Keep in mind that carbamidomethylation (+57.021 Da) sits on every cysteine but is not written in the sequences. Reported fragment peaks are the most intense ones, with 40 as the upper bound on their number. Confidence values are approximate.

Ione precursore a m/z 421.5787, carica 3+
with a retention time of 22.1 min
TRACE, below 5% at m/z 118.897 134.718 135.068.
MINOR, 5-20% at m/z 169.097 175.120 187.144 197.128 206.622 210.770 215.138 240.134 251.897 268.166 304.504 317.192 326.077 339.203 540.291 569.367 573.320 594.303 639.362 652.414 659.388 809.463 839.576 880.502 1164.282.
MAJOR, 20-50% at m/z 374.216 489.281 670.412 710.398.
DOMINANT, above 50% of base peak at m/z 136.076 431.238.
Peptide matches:
#1 LTAPAVAVGQAHK | 99%
Calculated mass: 1261.7143 Da; Precursor mass error: +0.0 ppm; Matched intensity: 32%; Cleavages seen: 7 of 12; Measured neutral mass: 1261.714 Da; Residues whose order the peaks leave open: L1-T2, G9-K13
What each peak is:
a2: 187.144
b2-H2O: 197.128
b2: 215.138
APA internal: 240.134
b3-H2O: 268.166
APAV internal: 339.203
y10 2+: 489.281
y5: 540.291
y6: 639.362
y7: 710.398
y8: 809.463
y9: 880.502

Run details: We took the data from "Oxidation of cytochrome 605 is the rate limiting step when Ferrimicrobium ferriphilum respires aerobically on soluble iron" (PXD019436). Species: Ferrimicrobium acidiphilum DSM 19497. Sample conditions: strain: DSM 19497; material: cells. Proteins were digested with trypsin. Instrument used: Orbitrap Fusion. Fragmentation used: HCD.